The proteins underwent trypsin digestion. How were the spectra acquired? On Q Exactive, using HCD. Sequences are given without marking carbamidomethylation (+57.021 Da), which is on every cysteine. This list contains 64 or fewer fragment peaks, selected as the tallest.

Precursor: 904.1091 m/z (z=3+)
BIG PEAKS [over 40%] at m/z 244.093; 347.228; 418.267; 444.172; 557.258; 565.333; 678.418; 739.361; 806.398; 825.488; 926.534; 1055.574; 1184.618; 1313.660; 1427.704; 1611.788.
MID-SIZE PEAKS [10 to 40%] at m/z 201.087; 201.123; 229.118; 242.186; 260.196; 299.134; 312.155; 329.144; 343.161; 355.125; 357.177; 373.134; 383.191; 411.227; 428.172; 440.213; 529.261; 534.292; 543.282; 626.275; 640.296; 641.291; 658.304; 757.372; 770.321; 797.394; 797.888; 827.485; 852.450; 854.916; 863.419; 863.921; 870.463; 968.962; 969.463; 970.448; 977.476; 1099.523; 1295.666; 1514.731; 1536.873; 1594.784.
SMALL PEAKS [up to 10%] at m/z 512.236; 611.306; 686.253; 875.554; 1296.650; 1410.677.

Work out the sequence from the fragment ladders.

With m/z 904.1091 and charge 3+, the precursor has a neutral mass of 2709.305 Da.

y series, read from the C-terminus, beginning at water plus a proton (19.018):
y2 260.196: +241.178 = maybe K + L/I; order not shown
y3 347.228: +87.032 = S
y4 418.267: +71.039 = A
y5 565.333: +147.066 = F
y6 678.418: +113.085 = L/I
y7 825.488: +147.070 = F
y8 926.534: +101.046 = T
y9 1055.574: +129.040 = E
y10 1184.618: +129.044 = E
y11 1313.660: +129.042 = E
y12 1427.704: +114.044 = N
y13 1514.731: +87.027 = S
y14 1611.788: +97.057 = P
The last y ion falls 1098.52 short of MH+, which corresponds to an unresolved gap

The b series is read from the N-terminus and starts from a proton (1.007):
b2 201.087: +200.080 = maybe A + E; order not shown
b3 329.144: +128.057 = Q
b4 444.172: +115.028 = D
b5 557.258: +113.086 = L/I
b6 658.304: +101.046 = T
b7 757.372: +99.068 = V
b8 870.463: +113.091 = L/I
b10 1099.523: +229.060 = maybe D + N; order not shown

Putting the steps together: <200.080>QDLTVL<229.060>PSNEEETFLFAS<241.178>. This is not a full sequence. L is written for L/I.

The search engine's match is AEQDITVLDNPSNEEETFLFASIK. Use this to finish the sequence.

Gap 200.080 -> AE (200.080)
Gap 229.060 -> DN (229.070)
Gap 241.178 -> IK (241.179)
The peptide's calculated mass is 2709.302 Da.

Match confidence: 99%
Labelled peaks: b2+ = 201.087; y4-NH3++ = 201.123; int(DI) = 229.118; y2-H2O+ = 242.186; int(QD) = 244.093; y2+ = 260.196; int(NPS) = 299.134; b3+ = 329.144; int(LDN) = 343.161; y3+ = 347.228; int(EQD-H2O) = 355.125; int(QDI) = 357.177; int(EQD) = 373.134; y4+ = 418.267; int(LDNP) = 440.213; b4+ = 444.172; a5+ = 529.261; b5+ = 557.258; y5+ = 565.333; b6-H2O+ = 640.296; b6+ = 658.304; y6+ = 678.418; b7-H2O+ = 739.361; b7+ = 757.372; y14-H2O++ = 797.394; y14-NH3++ = 797.888; y14++ = 806.398; y7+ = 825.488; b8-H2O+ = 852.450; y15++ = 863.419; y15++ 13C = 863.921; b8+ = 870.463; y8+ = 926.534; y17-NH3++ = 968.962; y17-NH3++ 13C = 969.463; y17++ = 977.476; y9+ = 1055.574; b10+ = 1099.523; y10+ = 1184.618; y11+ = 1313.660; y12-NH3+ = 1410.677; y12+ = 1427.704; y13+ = 1514.731; y14+ = 1611.788